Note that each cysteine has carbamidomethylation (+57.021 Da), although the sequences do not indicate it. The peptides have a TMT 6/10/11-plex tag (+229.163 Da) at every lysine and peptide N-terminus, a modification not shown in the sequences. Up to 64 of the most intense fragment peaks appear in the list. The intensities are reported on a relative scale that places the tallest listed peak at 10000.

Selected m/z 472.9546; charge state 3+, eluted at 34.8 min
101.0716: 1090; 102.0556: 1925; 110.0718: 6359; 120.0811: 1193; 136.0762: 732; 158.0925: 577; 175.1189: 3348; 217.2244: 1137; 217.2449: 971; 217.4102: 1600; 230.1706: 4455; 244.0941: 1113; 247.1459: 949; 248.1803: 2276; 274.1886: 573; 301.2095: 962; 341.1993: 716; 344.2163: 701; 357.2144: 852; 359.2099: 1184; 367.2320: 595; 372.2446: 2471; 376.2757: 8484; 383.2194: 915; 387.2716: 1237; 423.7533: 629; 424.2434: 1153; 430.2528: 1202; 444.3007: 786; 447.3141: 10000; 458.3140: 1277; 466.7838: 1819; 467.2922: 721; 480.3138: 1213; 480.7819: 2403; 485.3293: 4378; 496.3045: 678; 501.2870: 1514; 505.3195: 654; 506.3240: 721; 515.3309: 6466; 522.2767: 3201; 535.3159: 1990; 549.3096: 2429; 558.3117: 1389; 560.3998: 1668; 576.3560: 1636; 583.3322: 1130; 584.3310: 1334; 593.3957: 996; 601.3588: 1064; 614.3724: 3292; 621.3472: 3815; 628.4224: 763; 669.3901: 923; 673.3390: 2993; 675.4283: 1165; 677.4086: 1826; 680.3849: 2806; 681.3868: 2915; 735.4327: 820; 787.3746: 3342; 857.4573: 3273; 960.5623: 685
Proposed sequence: AALEQDLAK (0.99)
Mods: only the fixed ones; Molecular formula: C57[13C]8H111N13[15N]2O19; Theoretical neutral mass: 1415.8390 Da; Precursor mass error: +2.1 ppm; Matched intensity: 34%; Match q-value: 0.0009; Species: Rattus norvegicus; Precursor neutral mass: 1415.842 Da; Order taken from the database: none
Ions assigned: imm(Q) (101.0716), imm(E) (102.0556), intact tag (230.1706), b1+ (301.2095), b2+ (372.2446), y1+ (376.2757), y2+ (447.3141), b3+ (485.3293), y3+ (560.3998), b4+ (614.3724), y4+ (675.4283), b6+ (857.4573)

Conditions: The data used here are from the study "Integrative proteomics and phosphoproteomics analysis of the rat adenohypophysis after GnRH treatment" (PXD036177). Species: Rattus norvegicus. Sample details: material: adenohypophysis; multiplexed conditions: negative control and GnRH (gonadorelin) treated. Enzyme used for proteolysis: trypsin. The mass spectrometer used was Q Exactive HF, with HCD as the fragmentation method.